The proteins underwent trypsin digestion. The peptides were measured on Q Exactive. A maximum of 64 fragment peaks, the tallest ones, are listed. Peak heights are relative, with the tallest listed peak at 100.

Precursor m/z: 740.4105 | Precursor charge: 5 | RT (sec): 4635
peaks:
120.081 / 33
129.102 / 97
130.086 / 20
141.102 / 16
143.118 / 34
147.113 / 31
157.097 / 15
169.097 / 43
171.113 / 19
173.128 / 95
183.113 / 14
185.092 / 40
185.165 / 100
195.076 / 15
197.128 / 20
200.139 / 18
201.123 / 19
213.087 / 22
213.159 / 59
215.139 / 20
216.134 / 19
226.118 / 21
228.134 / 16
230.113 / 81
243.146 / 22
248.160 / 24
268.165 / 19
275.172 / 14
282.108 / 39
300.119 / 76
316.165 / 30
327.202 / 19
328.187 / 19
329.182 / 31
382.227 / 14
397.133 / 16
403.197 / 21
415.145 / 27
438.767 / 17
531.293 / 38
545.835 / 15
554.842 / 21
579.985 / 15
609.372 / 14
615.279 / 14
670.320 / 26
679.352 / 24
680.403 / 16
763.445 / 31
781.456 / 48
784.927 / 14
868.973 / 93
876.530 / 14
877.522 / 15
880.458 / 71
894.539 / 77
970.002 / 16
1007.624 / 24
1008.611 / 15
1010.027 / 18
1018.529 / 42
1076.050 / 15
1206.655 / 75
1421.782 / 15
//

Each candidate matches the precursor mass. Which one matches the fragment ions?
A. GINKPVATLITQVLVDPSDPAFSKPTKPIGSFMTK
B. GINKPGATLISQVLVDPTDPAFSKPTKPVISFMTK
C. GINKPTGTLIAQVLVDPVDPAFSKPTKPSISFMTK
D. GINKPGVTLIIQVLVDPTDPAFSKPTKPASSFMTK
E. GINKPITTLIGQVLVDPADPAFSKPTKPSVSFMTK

A fits best. Matched b and y ions per candidate: 19 for A, 3 for B, 3 for C, 3 for D and 8 for E.

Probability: 99%
Annotated peaks: imm(F) 120.081, y1-H2O 129.102, y1-NH3 130.086, internal PA-CO 141.102, a2 143.118, y1 147.113, internal PS-CO 157.097, internal PA 169.097, b2 171.113, internal PS 185.092, internal VL-CO 185.165, internal PV 197.128, internal IN-CO 200.139, internal DP 213.087, internal VL 213.159, internal TL 215.139, internal SK 216.134, internal IN 228.134, internal TQ 230.113, internal NK 243.146, y2 248.160, internal PVA 268.165, internal DPS-H2O 282.108, internal DPS 300.119, internal PAF 316.165, internal KPT 327.202, internal LVD 328.187, internal TQV 329.182, b8-H2O++ 382.227, internal PAFS 403.197, internal DPSD 415.145, b9-H2O++ 438.767, internal PAFSK 531.293, b11-H2O++ 545.835, b11++ 554.842, b6 609.372, internal PSDPAF 615.279, y6 670.320, y19+++ 679.352, b7 680.403, b8-H2O 763.445, b8 781.456, y14++ 784.927, y16++ 868.973, b9-H2O 876.530, b9-NH3 877.522, y8 880.458, b9 894.539, y18++ 970.002, b10 1007.624, y19++ 1018.529, y20++ 1076.050, y11 1206.655, y13 1421.782